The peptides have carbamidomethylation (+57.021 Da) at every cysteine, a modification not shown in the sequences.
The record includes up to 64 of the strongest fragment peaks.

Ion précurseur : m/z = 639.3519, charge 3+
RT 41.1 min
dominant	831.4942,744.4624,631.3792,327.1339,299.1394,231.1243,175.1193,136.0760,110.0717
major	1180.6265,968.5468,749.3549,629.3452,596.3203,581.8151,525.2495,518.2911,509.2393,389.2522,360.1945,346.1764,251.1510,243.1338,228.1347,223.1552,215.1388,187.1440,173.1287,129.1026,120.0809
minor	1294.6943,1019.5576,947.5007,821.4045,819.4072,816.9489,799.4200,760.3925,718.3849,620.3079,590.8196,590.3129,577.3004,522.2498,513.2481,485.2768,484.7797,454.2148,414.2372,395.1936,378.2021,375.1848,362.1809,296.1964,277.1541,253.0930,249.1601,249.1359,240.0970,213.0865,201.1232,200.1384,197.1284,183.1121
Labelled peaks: {"y1": 175.12, "y3": 389.25, "y4": 518.29, "y5": 631.38, "y6": 744.46, "y7": 831.49, "y8": 968.55, "y8^2": 484.78, "y10": 1180.63, "y10^2": 590.82, "y11": 1294.69, "y15^3": 596.32, "b8": 947.50, "y10-18^2": 581.82, "y13-17^2": 760.39, "b2-17": 249.14, "b6-17": 718.38, "b10-18^2": 577.30, "immonium H": 110.07, "y8^2 13C": 485.28}
Candidate sequences:
1. KHLEINPDHSIIETLR with an M+1 precursor, 0.90
Modifications: none
Chemical formula: C84H139N25O26
Bond coverage: 10 of 15
Protein's organism: Homo sapiens

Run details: Sample species: Homo sapiens. Proteins were subjected to digestion with trypsin. Acquired with HCD fragmentation.